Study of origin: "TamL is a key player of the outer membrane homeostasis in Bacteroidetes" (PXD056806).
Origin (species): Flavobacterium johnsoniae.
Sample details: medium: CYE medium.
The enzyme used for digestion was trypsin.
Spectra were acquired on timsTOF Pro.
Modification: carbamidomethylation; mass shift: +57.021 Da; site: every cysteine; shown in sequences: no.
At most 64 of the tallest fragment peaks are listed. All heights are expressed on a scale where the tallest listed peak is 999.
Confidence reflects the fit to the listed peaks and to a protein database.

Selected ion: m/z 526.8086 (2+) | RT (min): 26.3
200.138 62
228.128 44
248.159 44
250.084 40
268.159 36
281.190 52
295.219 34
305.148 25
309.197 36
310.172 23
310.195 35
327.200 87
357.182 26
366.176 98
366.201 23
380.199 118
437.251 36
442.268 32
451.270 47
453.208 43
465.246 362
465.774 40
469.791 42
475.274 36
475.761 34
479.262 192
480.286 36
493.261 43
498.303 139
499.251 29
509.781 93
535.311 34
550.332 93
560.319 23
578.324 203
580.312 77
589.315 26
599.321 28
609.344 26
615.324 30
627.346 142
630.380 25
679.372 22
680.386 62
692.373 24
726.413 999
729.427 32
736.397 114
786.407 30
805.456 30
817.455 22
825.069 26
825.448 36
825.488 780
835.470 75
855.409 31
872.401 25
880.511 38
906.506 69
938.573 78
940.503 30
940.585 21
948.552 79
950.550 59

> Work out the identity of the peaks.
* 248.159 = y2
* 498.303 = y4
* 627.346 = y5
* 726.413 = y6
* 825.488 = y7
* 938.573 = y8
* 469.791 = y8(2+)
* 327.200 = b3
* 692.373 = b6
* 805.456 = b7
* 906.506 = b8
* 480.286 = y4-18
* 609.344 = y5-18
* 309.197 = b3-18
* 310.172 = b3-17
* 200.138 = a2
* 366.176 = internal VEH
* 465.246 = internal VVEH
* 479.262 = internal VEHI

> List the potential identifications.
NLVVEHITK
Est. probability: 0.99

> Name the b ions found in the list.
b3, b6, b7 and b8.